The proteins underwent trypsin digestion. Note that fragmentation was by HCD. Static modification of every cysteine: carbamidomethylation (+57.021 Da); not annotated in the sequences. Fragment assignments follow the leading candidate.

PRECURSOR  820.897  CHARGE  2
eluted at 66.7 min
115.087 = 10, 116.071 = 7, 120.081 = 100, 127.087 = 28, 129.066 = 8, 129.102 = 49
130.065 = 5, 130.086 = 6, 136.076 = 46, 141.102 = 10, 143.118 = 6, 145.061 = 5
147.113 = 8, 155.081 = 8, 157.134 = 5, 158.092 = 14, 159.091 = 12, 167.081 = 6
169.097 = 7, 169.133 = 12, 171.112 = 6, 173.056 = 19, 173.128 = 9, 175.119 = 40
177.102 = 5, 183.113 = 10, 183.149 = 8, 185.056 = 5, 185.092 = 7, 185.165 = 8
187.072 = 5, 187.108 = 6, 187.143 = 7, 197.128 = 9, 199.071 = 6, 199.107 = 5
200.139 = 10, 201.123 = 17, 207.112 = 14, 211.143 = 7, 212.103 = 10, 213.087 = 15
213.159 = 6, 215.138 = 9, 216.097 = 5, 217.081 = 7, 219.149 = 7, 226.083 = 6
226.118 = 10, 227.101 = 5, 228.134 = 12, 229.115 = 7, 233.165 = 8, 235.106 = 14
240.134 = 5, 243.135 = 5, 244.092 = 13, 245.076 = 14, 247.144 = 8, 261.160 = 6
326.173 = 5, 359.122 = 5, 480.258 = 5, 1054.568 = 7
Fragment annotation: 175.119 y1 +R, 480.258 y4 +TGF, 1054.568 y9, 173.056 b2 +DG, 244.092 b3 +A, 359.122 b4 +D, 158.092 y1-NH3, 226.083 b3-H2O, 145.061 a2, 216.097 a3, 120.081 imm(F)
ID: DGADEVSFLNITGFR (confidence 90%)
Modifications: none | Formula: C72H109N19O25 | Monoisotopic mass: 1639.7842 Da | Intensity explained: 29% | Residues the ladder does not order: D1-G2, E5-V6, S7-I11, T12-F14